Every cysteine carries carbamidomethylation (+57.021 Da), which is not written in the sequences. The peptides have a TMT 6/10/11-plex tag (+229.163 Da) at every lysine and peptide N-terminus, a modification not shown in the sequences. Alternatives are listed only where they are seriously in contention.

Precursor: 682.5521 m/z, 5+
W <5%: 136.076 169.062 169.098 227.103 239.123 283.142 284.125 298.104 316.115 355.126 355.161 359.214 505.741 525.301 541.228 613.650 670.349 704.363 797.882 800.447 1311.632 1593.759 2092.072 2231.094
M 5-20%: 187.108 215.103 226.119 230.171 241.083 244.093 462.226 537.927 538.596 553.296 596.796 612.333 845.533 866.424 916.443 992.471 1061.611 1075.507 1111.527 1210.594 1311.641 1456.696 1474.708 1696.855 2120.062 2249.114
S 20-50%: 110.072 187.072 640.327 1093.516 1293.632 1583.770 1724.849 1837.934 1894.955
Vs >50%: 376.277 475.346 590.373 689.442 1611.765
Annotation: [(376.277, "y1 +K"), (475.346, "y2 +V"), (590.373, "y3 +D"), (689.442, "y4 +V"), (845.533, "y6 +GV"), (359.214, "b1 +E"), (553.296, "b3 +GH"), (640.327, "b4 +S"), (866.424, "b6 +PE"), (462.226, "b7^2 +G"), (505.741, "b8^2 +S"), (1111.527, "b9 +T"), (1210.594, "b10 +V"), (1311.641, "b11 +T"), (1474.708, "b12 +Y"), (1611.765, "b13 +H"), (537.927, "b13^3"), (1724.849, "b14 +L"), (1837.934, "b15 +L"), (1894.955, "b16 +G"), (2120.062, "b18 +PQ"), (2249.114, "b19 +E"), (992.471, "b8-H2O"), (1093.516, "b9-H2O"), (596.796, "b10-H2O^2"), (1293.632, "b11-H2O"), (1456.696, "b12-H2O"), (1593.759, "b13-H2O"), (2231.094, "b19-H2O"), (525.301, "a3"), (612.333, "a4"), (1583.770, "a13"), (1696.855, "a14"), (2092.072, "a18"), (169.062, "internal EG-H2O"), (187.072, "internal EG"), (187.108, "internal VD-CO"), (215.103, "internal VD"), (226.119, "internal PQ"), (227.103, "internal PE"), (244.093, "internal GEG"), (283.142, "internal GPQ"), (284.125, "internal PEG"), (298.104, "internal EEG-H2O"), (316.115, "internal EEG"), (355.161, "internal PQE"), (541.228, "internal PQEEG"), (110.072, "immonium H"), (136.076, "immonium Y"), (230.171, "intact tag")]
Potential peptides: {"EGHSPEGSTVTYHLLGPQEEGEGVVDVK": "99%"}
PTMs: only the fixed ones | Formula: C143[13C]8H236N36[15N]2O51 | Explained intensity: 92% | Cleavages seen: 21 of 27 | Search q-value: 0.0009 | Protein: Peroxisomal membrane protein PEX14 (PEX14, O75381) | Residues: 279-306 | Organism: Homo sapiens | Observed mass: 3407.724 Da

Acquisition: This sample is of Homo sapiens origin. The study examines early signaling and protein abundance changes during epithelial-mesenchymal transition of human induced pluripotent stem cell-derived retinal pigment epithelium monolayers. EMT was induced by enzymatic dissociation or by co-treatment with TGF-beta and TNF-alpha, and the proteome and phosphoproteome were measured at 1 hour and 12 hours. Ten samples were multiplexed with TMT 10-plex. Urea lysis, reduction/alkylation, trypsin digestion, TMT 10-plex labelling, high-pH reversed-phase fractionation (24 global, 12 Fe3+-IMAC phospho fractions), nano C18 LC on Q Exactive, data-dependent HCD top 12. Sample details: strain: hiPSC-derived retinal pigment epithelium (from IMR-90 fibroblast iPSCs); material: cells. Enzyme used for proteolysis: trypsin. The instrument used was Q Exactive. Where isotope peaks gave a fragment's charge, it was converted to its singly charged m/z.